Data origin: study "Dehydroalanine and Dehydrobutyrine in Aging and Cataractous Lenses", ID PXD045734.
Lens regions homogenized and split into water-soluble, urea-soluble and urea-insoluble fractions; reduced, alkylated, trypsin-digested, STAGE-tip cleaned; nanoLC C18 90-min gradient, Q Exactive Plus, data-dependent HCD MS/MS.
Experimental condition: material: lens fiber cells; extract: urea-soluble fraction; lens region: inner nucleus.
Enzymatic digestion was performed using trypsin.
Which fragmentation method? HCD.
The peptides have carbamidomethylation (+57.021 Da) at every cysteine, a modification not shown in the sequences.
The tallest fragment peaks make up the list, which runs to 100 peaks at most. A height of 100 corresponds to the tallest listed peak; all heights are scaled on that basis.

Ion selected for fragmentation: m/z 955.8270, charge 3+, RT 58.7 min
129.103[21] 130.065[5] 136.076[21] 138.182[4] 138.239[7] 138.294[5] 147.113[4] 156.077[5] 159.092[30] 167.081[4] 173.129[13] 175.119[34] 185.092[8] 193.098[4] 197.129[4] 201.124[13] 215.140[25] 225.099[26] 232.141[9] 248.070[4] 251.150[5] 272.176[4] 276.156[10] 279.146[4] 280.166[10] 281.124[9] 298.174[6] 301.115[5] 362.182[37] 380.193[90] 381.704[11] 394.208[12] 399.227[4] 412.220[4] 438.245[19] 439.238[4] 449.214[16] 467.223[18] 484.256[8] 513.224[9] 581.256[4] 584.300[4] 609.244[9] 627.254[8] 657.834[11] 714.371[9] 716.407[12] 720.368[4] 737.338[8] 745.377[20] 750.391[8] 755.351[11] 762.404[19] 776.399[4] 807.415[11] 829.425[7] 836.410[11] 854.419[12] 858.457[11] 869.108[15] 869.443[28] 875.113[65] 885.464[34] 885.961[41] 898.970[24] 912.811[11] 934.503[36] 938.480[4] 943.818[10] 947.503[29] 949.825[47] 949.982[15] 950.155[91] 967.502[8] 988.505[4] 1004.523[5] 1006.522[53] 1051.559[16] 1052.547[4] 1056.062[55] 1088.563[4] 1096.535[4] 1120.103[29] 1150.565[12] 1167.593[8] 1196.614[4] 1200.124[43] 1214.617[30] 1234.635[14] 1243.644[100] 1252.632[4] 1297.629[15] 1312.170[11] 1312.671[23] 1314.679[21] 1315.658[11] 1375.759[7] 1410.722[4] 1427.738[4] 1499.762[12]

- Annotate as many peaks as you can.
  175.12 y1 +R
232.14 y2 +G
276.16 y4(2+) +YR
762.40 y6 +PN
381.70 y6(2+)
438.25 y7(2+) +L
1004.52 y8 +E
1167.59 y9 +Y
584.30 y9(2+)
1314.68 y10 +F
657.83 y10(2+)
1427.74 y11 +I
714.37 y11(2+)
807.42 y12(2+) +W
885.46 y14(2+) +GV
949.98 y15(2+) +E
1006.52 y16(2+) +L
1056.06 y17(2+) +V
1120.10 y18(2+) +K
1200.12 y19(2+) +C
1243.64 y20(2+) +S
829.43 y20(3+)
1312.17 y21(2+) +H
875.11 y21(3+)
912.81 y22(3+) +I
380.19 b3 +EIH
467.22 b4 +S
627.25 b5 +C
755.35 b6 +K
854.42 b7 +V
967.50 b8 +L
484.26 b8(2+)
1096.54 b9 +E
1252.63 b11 +GV
776.40 b13(2+) +WI
1052.55 b17(2+)
745.38 y6-NH3
858.46 y7-NH3
1150.57 y9-NH3
1297.63 y10-NH3
1410.72 y11-NH3
362.18 b3-H2O
449.21 b4-H2O
609.24 b5-H2O
737.34 b6-H2O
836.41 b7-H2O
1234.64 b11-H2O
215.14 a2
949.83 precursor-H2O(3+)
950.16 precursor-NH3(3+)
225.10 internal HS
248.07 internal SC
251.15 internal IH
399.23 internal VLEG
513.22 internal HSCK
136.08 imm. Y
159.09 imm. W
885.96 y14(2+) iso1
1312.67 y21(2+) iso1

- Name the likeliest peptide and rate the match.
  EIHSCKVLEGVWIFYELPNYRGR (prob. 99%)